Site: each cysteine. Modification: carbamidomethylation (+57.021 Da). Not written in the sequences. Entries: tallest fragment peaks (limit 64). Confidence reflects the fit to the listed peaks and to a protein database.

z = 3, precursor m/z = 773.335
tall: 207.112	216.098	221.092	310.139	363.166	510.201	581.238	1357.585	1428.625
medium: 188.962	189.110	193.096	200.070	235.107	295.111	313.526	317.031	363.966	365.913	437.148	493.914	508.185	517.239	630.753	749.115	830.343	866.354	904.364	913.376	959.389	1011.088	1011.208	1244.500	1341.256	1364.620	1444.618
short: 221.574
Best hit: TNFM[Oxidation]APGMEEDRPM[Oxidation]GQIAYGA (likely, 80%) / TNFM[Oxidation]APGM[Oxidation]EEDRPMGQIAYGA (unlikely, 10%)
These differ only in where the modification sits.
Taxon: Chaetomium thermophilum
Precursor neutral mass: 2316.983 Da
Explained peaks (top candidate):
ion	m/z
y3	310.139
b2	216.098
b3	363.166
b4	510.201
b5	581.238
b8	866.354
b5-CH4SO	517.239
b13-CH4SO	1428.625
b16-NH3++	904.364

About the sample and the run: Species of origin: Thermochaetoides thermophila. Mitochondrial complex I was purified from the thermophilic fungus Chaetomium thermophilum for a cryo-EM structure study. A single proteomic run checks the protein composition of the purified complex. Sample details: material: purified mitochondrial complex I. The protein sample was treated with trypsin for digestion. Spectra from Orbitrap Fusion Lumos, fragmentation method HCD.